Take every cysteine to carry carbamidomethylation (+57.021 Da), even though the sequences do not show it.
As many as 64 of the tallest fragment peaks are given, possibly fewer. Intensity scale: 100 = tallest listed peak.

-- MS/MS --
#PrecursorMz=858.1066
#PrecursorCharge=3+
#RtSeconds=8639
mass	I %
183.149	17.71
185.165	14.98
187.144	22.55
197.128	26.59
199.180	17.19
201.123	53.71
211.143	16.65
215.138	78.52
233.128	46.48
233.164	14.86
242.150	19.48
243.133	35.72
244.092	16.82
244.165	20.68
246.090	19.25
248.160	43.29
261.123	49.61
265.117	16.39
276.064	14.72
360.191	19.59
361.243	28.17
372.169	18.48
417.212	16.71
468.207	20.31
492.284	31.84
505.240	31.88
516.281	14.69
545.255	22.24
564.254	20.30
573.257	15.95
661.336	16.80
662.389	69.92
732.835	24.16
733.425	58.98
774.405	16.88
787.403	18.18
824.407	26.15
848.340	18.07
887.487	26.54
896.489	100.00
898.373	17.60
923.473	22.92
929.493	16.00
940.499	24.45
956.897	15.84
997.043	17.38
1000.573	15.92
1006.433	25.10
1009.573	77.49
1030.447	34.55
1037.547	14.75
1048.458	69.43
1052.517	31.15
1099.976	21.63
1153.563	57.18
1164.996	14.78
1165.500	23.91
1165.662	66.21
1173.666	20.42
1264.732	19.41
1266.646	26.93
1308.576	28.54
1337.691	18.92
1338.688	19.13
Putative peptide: TVDGMKEEGTPYVGVLYAGLMLTK [very high]
Elemental formula: C115H186N26O36S2 | Calculated mass: 2571.2964 Da | Error: +0.6 ppm | Share of listed intensity explained: 57% | Bond coverage: 13 of 23 | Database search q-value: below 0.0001
Annotated peaks: [(187.144, "internal LT-CO"), (197.128, "internal LT-H2O"), (201.123, "b2"), (215.138, "internal LT"), (233.128, "internal PY-CO"), (242.150, "internal AGL"), (248.160, "y2"), (261.123, "internal PY"), (360.191, "internal PYV"), (361.243, "y3"), (372.169, "b7-H2O 2+"), (417.212, "internal PYVG"), (492.284, "y4"), (516.281, "internal PYVGV"), (564.254, "b11-H2O 2+"), (573.257, "b11 2+"), (662.389, "y6"), (732.835, "b14 2+"), (733.425, "y7"), (896.489, "y8"), (1009.573, "y9"), (1030.447, "b10-H2O"), (1048.458, "b10"), (1165.662, "y11"), (1264.732, "y12"), (1308.576, "b12")]

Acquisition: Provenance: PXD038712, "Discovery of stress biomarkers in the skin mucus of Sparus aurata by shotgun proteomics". The material is from Sparus aurata. Sample conditions: material: skin mucus; treatment: hypoxia. Protease for the digest: trypsin. Instrument of acquisition: Q Exactive.